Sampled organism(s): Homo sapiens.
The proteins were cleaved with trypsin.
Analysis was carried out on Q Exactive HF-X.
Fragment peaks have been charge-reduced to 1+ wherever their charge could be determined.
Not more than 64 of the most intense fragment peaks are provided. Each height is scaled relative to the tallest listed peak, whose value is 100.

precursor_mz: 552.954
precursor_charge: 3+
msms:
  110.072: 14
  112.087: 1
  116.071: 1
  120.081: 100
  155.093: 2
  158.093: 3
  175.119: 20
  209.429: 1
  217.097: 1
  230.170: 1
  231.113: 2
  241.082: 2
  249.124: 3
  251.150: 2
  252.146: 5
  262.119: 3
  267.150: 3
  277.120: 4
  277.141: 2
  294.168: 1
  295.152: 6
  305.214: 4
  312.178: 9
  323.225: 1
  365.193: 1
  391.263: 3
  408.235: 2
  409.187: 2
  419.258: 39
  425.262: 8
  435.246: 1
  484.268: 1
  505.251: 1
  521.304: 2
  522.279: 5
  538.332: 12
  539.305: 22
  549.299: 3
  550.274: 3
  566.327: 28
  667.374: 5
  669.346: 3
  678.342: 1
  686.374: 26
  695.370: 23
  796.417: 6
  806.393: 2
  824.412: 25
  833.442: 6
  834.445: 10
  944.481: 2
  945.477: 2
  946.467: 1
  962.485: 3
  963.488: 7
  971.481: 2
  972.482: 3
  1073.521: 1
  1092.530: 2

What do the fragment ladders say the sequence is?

The precursor has m/z 552.954 and charge 3+, which gives a neutral mass of 1655.840 Da.

Beginning at water plus a proton (19.018), read the y ions from the C-terminus:
y1 175.119: +156.101 = R
y2 312.178: +137.059 = H
y3 425.262: +113.084 = L/I
y4 539.305: +114.043 = N
y5 686.374: +147.069 = F
y6 833.442: +147.068 = F
y7 962.485: +129.043 = E
Remaining mass between the last y ion and MH+: 694.36 = residues left unassigned

From the N-terminus, the b series, with one proton (1.007) as its origin:
b1 419.258: +418.251 = N with the terminal +304.21
b2 566.327: +147.069 = F
b3 695.370: +129.043 = E
b4 824.412: +129.042 = E
b5 971.481: +147.069 = F

Spectrum assigned to (tmtpro)-NFEEFFNLHR (calc. 1655.838 Da). The masses do not tell L from I, so that choice is not read from the ladders.

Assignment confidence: 99%
Peak labels: y1 at 175.119, y2 at 312.178, y3 at 425.262, y4 at 539.305, y5 at 686.374, y6 at 833.442, y7 at 962.485, b1 at 419.258, b2 at 566.327, b3 at 695.370, b4 at 824.412, b5 at 971.481, y1-NH3 at 158.093, y2-H2O at 294.168, y2-NH3 at 295.152, y3-NH3 at 408.235, y4-NH3 at 522.279, y5-NH3 at 669.346, y7-H2O at 944.481, y8-H2O at 1073.521, b2-NH3 at 549.299, b3-NH3 at 678.342, a1 at 391.263, a2 at 538.332, a3 at 667.374, a4 at 796.417, FE-CO internal at 249.124, LH internal at 251.150, FN internal at 262.119, FE internal at 277.120, NLH internal at 365.193, FFN internal at 409.187, H immonium at 110.072, R-NH3 immonium at 112.087, F immonium at 120.081, cleaved tag at 305.214, y7-H2O M+1 at 945.477